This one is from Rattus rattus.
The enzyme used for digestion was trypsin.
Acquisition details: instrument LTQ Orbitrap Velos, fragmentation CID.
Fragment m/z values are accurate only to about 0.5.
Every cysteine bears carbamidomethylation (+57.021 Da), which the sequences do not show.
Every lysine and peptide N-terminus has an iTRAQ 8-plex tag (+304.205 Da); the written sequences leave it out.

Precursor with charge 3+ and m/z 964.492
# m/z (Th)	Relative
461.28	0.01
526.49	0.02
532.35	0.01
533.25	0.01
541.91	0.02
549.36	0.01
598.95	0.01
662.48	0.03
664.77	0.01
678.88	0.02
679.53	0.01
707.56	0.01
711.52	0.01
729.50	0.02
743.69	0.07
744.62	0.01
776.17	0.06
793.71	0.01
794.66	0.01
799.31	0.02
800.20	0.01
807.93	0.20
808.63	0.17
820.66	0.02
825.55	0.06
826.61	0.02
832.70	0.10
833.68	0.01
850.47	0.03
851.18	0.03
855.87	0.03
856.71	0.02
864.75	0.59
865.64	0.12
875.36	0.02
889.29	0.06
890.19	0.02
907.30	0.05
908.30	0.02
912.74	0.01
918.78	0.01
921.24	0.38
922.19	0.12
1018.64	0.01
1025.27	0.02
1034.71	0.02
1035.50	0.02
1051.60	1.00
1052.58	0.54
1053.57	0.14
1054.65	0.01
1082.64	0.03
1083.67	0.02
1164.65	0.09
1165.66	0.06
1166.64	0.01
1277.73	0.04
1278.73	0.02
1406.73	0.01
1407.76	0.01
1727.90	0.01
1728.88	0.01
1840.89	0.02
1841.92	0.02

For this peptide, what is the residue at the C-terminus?
Arginine, R.

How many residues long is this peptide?
Number of residues: 20.

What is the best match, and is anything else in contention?
- RVFIM[+15.9949]DNCEELIPEYLNFIR (0.99)

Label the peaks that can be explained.
- 662.48: y5
- 825.55: y6
- 1051.60: y8
- 526.49: y8++
- 1164.65: y9
- 1277.73: y10
- 1082.64: b6
- 541.91: b6++
- 743.69: b9++
- 807.93: b10++
- 1727.90: b11
- 864.75: b11++
- 921.24: b12++
- 826.61: y6 isotope
- 1052.58: y8 isotope
- 1083.67: b6 isotope
- 1165.66: y9 isotope
- 1278.73: y10 isotope
- 1728.88: b11 isotope